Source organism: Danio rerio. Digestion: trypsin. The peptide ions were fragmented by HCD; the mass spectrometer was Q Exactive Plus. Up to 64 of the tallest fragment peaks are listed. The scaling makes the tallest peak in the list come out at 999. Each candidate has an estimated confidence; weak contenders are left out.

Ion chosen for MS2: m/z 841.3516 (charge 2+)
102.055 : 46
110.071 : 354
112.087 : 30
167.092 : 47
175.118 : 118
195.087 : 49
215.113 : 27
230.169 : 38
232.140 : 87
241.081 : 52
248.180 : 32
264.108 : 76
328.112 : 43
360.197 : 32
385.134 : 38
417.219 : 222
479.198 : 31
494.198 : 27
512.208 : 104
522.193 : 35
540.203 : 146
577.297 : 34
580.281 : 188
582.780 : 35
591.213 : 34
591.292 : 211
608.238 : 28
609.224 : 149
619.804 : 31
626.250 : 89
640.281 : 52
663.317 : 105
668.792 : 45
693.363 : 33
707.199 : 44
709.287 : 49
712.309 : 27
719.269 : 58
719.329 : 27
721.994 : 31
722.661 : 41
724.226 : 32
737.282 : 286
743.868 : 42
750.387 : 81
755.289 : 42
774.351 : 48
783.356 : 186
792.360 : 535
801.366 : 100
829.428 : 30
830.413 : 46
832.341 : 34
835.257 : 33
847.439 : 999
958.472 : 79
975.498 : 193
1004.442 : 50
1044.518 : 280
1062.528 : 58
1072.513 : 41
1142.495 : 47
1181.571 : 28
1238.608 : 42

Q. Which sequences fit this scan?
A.
1. (ac)-SESGHS(ph)QPGLYGQGR	99%

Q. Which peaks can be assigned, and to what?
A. 175.118 (y1) | 232.140 (y2) | 360.197 (y3) | 417.219 (y4) | 580.281 (y5) | 693.363 (y6) | 750.387 (y7) | 847.439 (y8) | 975.498 (y9) | 1142.495 (y10) | 640.281 (y11(2+)) | 668.792 (y12(2+)) | 712.309 (y13(2+)) | 540.203 (b5) | 707.199 (b6) | 835.257 (b7) | 215.113 (y2-17) | 830.413 (y8-17) | 958.472 (y9-17) | 1044.518 (y10-98) | 1181.571 (y11-98) | 591.292 (y11-98(2+)) | 1238.608 (y12-98) | 619.804 (y12-98(2+)) | 663.317 (y13-98(2+)) | 241.081 (b2-18) | 328.112 (b3-18) | 385.134 (b4-18) | 522.193 (b5-18) | 609.224 (b6-98) | 737.282 (b7-98) | 1004.442 (b10-98) | 102.055 (a1) | 512.208 (a5) | 792.360 (prec-98(2+)) | 832.341 (prec-18(2+)) | 167.092 (internal GH-28) | 195.087 (internal GH) | 110.071 (imm H) | 112.087 (imm R-17)

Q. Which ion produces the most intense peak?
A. The peak at m/z 847.439 is assigned to y8, which represents the last 8 residues (PGLYGQGR), charge 1+.